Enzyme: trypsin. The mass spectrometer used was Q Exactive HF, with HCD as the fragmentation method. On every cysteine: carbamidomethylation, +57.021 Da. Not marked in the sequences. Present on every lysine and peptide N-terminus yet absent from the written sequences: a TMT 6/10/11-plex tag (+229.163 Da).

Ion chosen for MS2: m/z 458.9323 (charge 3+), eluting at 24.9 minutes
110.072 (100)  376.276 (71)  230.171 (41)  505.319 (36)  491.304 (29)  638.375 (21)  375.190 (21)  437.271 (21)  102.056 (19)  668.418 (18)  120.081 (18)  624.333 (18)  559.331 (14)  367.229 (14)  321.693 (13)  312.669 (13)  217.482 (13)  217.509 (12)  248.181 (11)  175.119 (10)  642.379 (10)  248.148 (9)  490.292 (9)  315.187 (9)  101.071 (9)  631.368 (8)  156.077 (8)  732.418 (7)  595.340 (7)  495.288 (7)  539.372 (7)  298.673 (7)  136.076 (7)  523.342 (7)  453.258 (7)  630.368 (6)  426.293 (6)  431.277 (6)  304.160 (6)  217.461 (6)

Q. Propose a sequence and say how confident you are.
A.
  HQEIFDK (0.99)

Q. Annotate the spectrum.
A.
101.07: Q immonium
102.06: E immonium
110.07: H immonium
120.08: F immonium
230.17: tag ion
248.15: b_2^2
304.16: b_3-NH3^2
312.67: b_3^2
367.23: b_1
376.28: y_1
453.26: parent-NH3^3
491.30: y_2
495.29: b_2
624.33: b_3
638.38: y_3

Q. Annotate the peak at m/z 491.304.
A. The ion observed at m/z 491.304 is y_2. It represents the last 2 residues (DK), charge 1+.

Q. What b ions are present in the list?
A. b1, b2 and b3.